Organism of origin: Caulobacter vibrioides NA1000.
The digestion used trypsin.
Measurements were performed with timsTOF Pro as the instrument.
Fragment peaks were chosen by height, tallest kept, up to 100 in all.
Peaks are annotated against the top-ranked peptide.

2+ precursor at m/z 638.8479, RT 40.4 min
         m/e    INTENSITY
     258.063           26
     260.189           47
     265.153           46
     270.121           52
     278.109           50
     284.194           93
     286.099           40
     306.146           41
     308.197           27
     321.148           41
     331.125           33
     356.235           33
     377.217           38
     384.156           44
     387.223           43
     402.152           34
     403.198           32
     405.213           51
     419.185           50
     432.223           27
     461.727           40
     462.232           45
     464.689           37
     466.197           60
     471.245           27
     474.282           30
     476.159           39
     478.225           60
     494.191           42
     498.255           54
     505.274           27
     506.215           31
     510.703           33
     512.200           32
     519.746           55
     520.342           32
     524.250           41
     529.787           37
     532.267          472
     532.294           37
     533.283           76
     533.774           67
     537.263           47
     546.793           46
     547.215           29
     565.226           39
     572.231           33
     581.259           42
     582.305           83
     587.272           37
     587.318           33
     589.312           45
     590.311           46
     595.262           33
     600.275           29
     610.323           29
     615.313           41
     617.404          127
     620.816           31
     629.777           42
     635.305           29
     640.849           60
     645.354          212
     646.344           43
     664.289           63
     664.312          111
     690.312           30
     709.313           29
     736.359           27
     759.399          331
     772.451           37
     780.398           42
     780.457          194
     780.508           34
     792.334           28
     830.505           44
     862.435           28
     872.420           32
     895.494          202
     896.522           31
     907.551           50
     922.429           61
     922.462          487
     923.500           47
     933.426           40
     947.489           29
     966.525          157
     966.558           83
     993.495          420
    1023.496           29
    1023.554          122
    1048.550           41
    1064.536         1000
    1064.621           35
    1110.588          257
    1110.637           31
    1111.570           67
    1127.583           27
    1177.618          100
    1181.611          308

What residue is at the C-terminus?
R, that is, arginine.

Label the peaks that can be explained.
[(284.194, "b3"), (306.146, "AAY internal"), (419.185, "y3"), (461.727, "y7^2+"), (462.232, "AYNI internal"), (471.245, "ILED internal"), (524.250, "y9-NH3^2+"), (532.267, "y4"), (589.312, "y10^2+"), (615.313, "b6-NH3"), (645.354, "y5"), (759.399, "y6"), (922.462, "y7"), (993.495, "y8"), (1064.536, "y9"), (1177.618, "y10")]

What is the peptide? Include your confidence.
VLAAYNILEDR
Confidence: very strong

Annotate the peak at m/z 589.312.
m/z 589.312 is assigned as y10^2+, that is, the last 10 residues (LAAYNILEDR), charge 2+.

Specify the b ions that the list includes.
b3.

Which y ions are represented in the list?
y3, y4, y5, y6, y7, y8, y9 and y10.

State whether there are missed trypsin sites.
None were missed.